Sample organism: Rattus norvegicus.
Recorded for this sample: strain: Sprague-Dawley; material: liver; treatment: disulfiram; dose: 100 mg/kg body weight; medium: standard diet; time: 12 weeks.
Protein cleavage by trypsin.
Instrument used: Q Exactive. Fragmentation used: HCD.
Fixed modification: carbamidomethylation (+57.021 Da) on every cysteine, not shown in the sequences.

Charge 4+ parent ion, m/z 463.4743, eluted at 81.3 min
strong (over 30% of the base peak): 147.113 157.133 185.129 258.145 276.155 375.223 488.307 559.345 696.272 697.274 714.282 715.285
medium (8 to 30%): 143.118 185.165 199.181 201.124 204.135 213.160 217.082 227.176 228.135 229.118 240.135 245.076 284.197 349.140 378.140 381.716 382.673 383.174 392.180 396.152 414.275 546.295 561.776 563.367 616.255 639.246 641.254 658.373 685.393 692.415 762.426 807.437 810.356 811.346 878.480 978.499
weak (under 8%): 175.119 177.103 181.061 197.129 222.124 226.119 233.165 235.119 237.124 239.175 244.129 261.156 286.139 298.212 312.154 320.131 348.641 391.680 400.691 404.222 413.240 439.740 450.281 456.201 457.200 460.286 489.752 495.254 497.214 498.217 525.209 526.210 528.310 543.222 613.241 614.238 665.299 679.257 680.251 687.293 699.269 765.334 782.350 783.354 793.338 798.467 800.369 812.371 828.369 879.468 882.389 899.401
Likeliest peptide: DKEQDLDEADELFRK
Confidence: fairly confident, 90%
Competing matches: none in contention
Mods: none
Chemical formula: C78H123N21O31
Matched intensity: 10%
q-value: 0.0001
Peak identities: 147.113 is y1, 226.119 is b2-H2O, 244.129 is b2, 404.222 is y6^2, 439.740 is y7^2, 450.281 is y3, 495.254 is y8-H2O^2, 561.776 is y9^2, 563.367 is y4, 616.255 is b5, 692.415 is y5, 807.437 is y6, 878.480 is y7